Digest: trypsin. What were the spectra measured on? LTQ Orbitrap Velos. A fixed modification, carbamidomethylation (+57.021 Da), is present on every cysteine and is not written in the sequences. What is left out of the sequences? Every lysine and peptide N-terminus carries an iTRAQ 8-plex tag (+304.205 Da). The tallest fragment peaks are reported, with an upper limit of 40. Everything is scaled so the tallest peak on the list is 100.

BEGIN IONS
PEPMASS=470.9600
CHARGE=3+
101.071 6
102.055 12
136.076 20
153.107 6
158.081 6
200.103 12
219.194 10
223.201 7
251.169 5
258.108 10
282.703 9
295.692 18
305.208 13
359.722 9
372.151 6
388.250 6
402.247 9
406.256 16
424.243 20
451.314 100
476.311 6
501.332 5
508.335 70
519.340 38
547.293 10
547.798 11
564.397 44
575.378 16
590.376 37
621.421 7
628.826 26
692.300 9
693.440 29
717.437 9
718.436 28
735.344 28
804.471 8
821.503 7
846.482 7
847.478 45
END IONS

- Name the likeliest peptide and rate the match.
  TIAQELK (0.99)

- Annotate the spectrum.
  451.314 (y1), 564.397 (y2), 282.703 (y2(2+)), 693.440 (y3), 821.503 (y4), 406.256 (b1), 519.340 (b2), 590.376 (b3), 718.436 (b4), 847.478 (b5), 804.471 (y4-NH3), 402.247 (y4-H2O(2+)), 501.332 (b2-H2O), 200.103 (int. AQ), 258.108 (int. QE), 101.071 (immonium Q), 102.055 (immonium E), 305.208 (cleaved tag)